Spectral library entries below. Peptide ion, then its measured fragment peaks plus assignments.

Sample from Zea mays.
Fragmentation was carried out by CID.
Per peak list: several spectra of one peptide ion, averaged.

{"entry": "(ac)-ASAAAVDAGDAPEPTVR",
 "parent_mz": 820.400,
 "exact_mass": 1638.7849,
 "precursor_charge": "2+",
 "peaks": [[414.190, 100, "b5"], [343.156, 81, "b4"], [1127.517, 80, "y11"], [698.373, 69, "y6"], [941.454, 61, "y9"], [513.259, 52, "b6"], [769.410, 47, "y7"], [1012.495, 39, "y10"], [472.279, 32, "y4"], [699.320, 28, "b8"], [884.435, 25, "y8"], [272.123, 23, "b3"], [1226.590, 17, "y12"], [628.286, 13, "b7"], [942.401, 11, "b11"], [1297.612, 11, "y13"], [1368.651, 9, "y14"], [1109.517, 7, "y11-H2O"], [586.276, 7], [1014.510, 6], [845.405, 6], [602.325, 5], [629.275, 4], [1198.589, 4], [601.318, 4, "y5"], [871.365, 4, "b10"]]}
Posterior probability: 99%